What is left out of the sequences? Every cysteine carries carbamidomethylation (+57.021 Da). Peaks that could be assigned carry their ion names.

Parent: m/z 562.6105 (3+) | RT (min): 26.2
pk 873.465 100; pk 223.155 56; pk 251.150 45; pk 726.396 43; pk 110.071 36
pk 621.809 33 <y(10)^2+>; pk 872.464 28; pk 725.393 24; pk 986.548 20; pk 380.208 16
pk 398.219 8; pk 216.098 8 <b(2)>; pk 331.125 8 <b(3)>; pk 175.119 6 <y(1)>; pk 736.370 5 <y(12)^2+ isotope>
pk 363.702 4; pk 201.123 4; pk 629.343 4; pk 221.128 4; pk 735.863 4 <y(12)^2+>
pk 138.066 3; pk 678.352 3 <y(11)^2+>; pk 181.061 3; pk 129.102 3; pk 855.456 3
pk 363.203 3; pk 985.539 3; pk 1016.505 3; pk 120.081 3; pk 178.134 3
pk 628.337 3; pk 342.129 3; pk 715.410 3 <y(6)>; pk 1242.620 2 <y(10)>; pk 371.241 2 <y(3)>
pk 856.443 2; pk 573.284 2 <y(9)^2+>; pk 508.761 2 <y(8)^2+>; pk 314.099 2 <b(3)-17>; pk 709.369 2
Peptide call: SQDIPEDWDKTPVR
Estimated probability: 0.99
PTMs: none | Precursor error: +2.4 ppm | Share of listed intensity explained: 16% | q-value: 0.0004 | Measured neutral mass: 1684.810 Da | Termini: one end was not made by the enzyme | Order not shown by the fragments: S1-Q2, D7-W8, D9-T11, P12-V13

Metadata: Species sampled: Scophthalmus maximus. Recorded for this sample: material: liver lipid droplets; time: 48 hours post-injection; treatment: PBS injection (control). The digestion used trypsin. The peptide ions were fragmented by HCD; the mass spectrometer was Q Exactive HF.